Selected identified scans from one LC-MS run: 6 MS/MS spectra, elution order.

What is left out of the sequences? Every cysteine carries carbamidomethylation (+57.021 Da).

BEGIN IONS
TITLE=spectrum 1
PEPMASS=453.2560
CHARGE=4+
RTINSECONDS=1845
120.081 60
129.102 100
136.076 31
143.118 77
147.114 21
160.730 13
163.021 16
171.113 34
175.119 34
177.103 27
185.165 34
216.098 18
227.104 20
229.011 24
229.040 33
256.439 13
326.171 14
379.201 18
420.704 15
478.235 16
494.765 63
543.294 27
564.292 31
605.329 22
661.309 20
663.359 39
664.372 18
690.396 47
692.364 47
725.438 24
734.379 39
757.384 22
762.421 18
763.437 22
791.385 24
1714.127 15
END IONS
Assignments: y1 175.119, y4 564.292, y5 663.359, y6 762.421, y8++ 494.765, y9++ 543.294, internal PEV 326.171
Sequence: KRPLETPPEVVCTKR
Confidence: high, 90%
Alternative assignments: none
PTMs: only the fixed ones; Precursor error: +1.0 ppm; Precursor neutral mass: 1808.995 Da; Residues whose order the peaks leave open: K1-T6, P8-E9, C12-K14

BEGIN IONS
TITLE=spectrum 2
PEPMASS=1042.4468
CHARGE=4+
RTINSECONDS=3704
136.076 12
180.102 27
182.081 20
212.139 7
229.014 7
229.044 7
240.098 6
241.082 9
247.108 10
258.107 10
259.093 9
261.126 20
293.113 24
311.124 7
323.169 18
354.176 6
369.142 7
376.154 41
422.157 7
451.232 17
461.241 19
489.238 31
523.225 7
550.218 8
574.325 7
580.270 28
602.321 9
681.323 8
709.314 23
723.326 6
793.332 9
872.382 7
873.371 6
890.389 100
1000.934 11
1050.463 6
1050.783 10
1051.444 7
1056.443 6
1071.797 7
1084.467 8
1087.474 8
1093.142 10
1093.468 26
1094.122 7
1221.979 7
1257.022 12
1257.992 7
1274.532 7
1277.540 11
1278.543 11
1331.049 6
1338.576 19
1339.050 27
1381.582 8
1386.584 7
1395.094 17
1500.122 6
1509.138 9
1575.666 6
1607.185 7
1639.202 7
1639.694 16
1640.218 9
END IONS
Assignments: y1 182.081, y2 311.124, y6 793.332, y7 890.389, b2 261.126, b3 376.154, b4 489.238, b5 602.321, b17++ 1000.934, b22++ 1278.543, b27+++ 1050.463, b28++ 1639.202, b28+++ 1093.142, y2-H2O 293.113, y3-H2O 422.157, y4-H2O 550.218, y7-H2O 872.382, y7-NH3 873.371, a4 461.241, a5 574.325, internal EQ-H2O 240.098, internal EE-H2O 241.082, internal EQ 258.107, internal EE 259.093, internal QPP 323.169, internal QQP 354.176, internal QQPP 451.232, internal HEQQ 523.225, internal PPQQE 580.270, internal PPQQEE 709.314, imm. Y 136.076, b28+++ isotope 1093.468, b28++ isotope 1639.694
Sequence: LM[+15.9949]DILYASEEHEGHTEEPEAEEQAHEQQPPQQEEY
Confidence: high, 90%
Alternative assignments: none
PTMs: oxidation on M2; Precursor error: -0.6 ppm; Precursor neutral mass: 4165.758 Da; Residues whose order the peaks leave open: L1-M2, Y6-E17, P18-E22, Q23-Q27, P30-E33

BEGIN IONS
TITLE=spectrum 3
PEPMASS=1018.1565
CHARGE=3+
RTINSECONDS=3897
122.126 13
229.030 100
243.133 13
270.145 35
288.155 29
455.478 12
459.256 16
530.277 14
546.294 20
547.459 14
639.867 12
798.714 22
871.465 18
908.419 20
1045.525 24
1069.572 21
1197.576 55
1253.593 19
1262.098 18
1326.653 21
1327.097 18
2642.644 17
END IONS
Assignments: y4 459.256, y5 546.294, y8 871.465, y10 1045.525, y22++ 1197.576, y23++ 1262.098, b3 288.155, b5 530.277, y23-NH3++ 1253.593, b3-H2O 270.145, internal LE 243.133
Sequence: STVLEEPVQEDATQETHISSPVESPSQK
Confidence: high, 90%
Alternative assignments: none
PTMs: none; Precursor error: -1.4 ppm; Precursor neutral mass: 3051.448 Da; Residues whose order the peaks leave open: S1-V3, L4-E5, P7-I18, P21-E23, P25-K28

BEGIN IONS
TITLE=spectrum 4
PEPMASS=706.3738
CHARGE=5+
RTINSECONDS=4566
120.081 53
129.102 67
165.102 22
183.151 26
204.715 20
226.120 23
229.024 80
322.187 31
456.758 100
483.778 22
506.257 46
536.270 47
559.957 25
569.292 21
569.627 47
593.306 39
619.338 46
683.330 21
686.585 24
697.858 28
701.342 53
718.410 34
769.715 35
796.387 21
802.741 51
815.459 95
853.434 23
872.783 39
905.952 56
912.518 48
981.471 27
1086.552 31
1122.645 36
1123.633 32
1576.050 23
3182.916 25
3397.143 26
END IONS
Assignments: y4 506.257, y5 619.338, y6 718.410, y7 815.459, y8 912.518, y8++ 456.758, y10 1122.645, b7 701.342, b22+++ 769.715, b23+++ 802.741, b25+++ 872.783, b7-H2O 683.330, internal PQ 226.120, imm. F 120.081
Sequence: SEKTPSAPQSAESTGPKPLFHEVPIPPVITETR
Confidence: high, 90%
Alternative assignments: none
PTMs: none; Precursor error: +0.5 ppm; Precursor neutral mass: 3526.833 Da; Residues whose order the peaks leave open: S1-A7, P8-E22, P24-I25, T30-R33

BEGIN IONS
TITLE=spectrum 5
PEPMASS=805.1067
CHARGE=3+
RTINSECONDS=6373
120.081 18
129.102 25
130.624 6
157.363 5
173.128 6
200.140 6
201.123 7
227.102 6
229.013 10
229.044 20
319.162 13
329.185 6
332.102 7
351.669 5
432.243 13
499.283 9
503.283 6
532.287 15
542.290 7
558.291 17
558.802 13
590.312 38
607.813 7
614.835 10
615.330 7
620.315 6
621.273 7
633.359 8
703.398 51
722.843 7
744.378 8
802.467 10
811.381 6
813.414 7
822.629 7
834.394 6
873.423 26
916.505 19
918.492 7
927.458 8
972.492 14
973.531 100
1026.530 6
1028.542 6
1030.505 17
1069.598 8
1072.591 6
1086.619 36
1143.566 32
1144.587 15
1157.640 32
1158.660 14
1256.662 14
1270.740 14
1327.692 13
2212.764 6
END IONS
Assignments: y3 319.162, y4 432.243, y5 503.283, y6 590.312, y7 703.398, y8 802.467, y9 916.505, y10 973.531, y11 1086.619, y12 1157.640, y13 1270.740, b2 200.140, b3 329.185, b5 499.283, b10 1030.505, b11 1143.566, b12 1256.662, b13 1327.692, y1-H2O 129.102, y11-NH3 1069.598, b12-NH3++ 620.315, internal IS-CO 173.128, internal IS 201.123, internal NCG 332.102
Sequence: AKEGISINCGLLALGNVISALGDK
Confidence: very high, 99%
Alternative assignments: none
PTMs: only the fixed ones; Precursor error: -2.6 ppm; Precursor neutral mass: 2412.298 Da; Residues whose order the peaks leave open: A1-K2, G4-I5, S6-G10, G22-K24

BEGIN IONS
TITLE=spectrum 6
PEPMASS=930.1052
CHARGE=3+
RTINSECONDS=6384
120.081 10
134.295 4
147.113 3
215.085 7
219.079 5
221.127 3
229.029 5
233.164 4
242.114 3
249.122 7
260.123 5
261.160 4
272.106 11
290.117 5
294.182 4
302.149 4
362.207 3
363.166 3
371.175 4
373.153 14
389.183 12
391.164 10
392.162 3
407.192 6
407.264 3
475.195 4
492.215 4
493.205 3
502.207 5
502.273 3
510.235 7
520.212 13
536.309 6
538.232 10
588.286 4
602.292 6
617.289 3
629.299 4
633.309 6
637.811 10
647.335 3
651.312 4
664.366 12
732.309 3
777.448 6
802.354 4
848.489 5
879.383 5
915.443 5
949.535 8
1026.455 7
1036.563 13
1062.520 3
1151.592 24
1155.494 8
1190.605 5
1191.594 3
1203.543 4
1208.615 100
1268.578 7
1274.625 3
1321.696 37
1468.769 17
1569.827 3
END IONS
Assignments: y5 617.289, y6 732.309, y7 879.383, y8 1026.455, y9 1155.494, y10 1268.578, b10++ 602.292, b11 1274.625, b11++ 637.811, b11-NH3++ 629.299, imm. F 120.081
Sequence: DPQELLHNQQAFVIEFFDEDTPR
Confidence: high, 90%
Alternative assignments: none
PTMs: none; Precursor error: -7.3 ppm; Precursor neutral mass: 2787.294 Da; Residues whose order the peaks leave open: D1-Q10, F12-V13, E19-R23

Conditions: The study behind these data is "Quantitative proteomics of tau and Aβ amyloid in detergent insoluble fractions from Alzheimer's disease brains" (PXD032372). The biological material was derived from Homo sapiens. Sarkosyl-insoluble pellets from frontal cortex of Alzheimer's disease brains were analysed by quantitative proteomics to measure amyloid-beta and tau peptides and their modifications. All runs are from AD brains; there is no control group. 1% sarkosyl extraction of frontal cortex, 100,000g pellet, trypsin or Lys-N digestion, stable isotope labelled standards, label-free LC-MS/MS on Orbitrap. Conditions of this sample: material: frontal cortex; clinical group: Alzheimer's disease. Proteolytic enzyme: trypsin. The measurements used Orbitrap Eclipse as the mass spectrometer and HCD for fragmentation.